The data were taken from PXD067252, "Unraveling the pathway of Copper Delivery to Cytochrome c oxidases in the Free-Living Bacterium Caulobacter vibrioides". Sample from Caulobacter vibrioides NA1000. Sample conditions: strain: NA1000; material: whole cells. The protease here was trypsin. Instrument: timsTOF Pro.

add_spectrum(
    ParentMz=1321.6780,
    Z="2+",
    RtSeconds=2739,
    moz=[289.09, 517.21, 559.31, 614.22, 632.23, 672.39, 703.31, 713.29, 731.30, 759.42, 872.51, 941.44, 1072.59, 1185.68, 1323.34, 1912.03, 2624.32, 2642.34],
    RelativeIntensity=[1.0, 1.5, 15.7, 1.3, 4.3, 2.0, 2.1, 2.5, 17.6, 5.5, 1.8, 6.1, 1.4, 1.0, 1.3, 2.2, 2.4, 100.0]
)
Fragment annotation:
b4 517.21
y5 559.31
b5-H2O 614.22
b5 632.23
y6 672.39
a6 703.31
b6-H2O 713.29
b6 731.30
y7 759.42
y8 872.51
b8 941.44
y10 1072.59
y11 1185.68
y18 1912.03
parent 2642.34
Best candidate: VC(cam)QEDVPLPYAANLEALSLPSVEK (confidence 0.90)
PTMs: carbamidomethylation on C2
Formula: C117H188N28O39S
Monoisotopic mass: 2641.3309 Da
Mass error: +4.0 ppm
Explained intensity: 97%
Backbone bonds with an ion: 10 of 23
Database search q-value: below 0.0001
From protein: Pyruvate dehydrogenase E1 component subunit beta (CCNA_01800, A0A0H3C950)
Position in protein: 416-439
Organism: Caulobacter vibrioides
Residues whose order the peaks leave open: V1-E4, P7-L8, P9-N13, E15-A16, P20-K24